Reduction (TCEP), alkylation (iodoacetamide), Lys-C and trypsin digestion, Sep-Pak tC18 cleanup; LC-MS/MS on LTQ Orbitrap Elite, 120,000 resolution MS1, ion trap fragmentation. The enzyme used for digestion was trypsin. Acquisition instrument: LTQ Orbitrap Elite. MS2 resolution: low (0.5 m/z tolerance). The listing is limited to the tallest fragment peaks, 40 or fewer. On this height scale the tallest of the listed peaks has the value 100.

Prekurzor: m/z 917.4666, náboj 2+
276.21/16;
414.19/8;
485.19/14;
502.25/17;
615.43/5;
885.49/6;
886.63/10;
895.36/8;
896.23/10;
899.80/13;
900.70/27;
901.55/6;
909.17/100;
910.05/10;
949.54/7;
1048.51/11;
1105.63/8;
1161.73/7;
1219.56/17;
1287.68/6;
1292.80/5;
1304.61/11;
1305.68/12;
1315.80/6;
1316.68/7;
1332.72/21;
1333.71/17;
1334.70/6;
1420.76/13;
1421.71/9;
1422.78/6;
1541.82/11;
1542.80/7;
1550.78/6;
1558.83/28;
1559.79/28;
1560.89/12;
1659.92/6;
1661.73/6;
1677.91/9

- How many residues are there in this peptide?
  Its length is 15 residues.

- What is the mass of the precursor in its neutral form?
  1832.919 Da, which is the difference m/z − 1.00728 multiplied by 2.

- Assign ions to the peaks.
  276.21 = y2, 502.25 = y4, 615.43 = y5, 885.49 = y8, 1048.51 = y9, 1161.73 = y10, 1292.80 = y11, 1420.76 = y12, 1677.91 = y14, 414.19 = b3, 949.54 = b7, 1105.63 = b9, 1219.56 = b10, 1332.72 = b11, 1558.83 = b13, 485.19 = y4-NH3, 1315.80 = b11-NH3, 1541.82 = b13-NH3, 1333.71 = b11 isotope, 1421.71 = y12 isotope, 1542.80 = b13-NH3 isotope, 1559.79 = b13 isotope

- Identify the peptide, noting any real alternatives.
  * RQEQMLYGVNIPETR, almost certain

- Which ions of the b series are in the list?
  b3, b7, b9, b10, b11 and b13.

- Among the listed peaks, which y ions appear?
  y2, y4, y5, y8, y9, y10, y11, y12 and y14.

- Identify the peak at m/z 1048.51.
  The m/z 1048.51 peak is y9, meaning the last 9 residues (YGVNIPETR), charge 1+.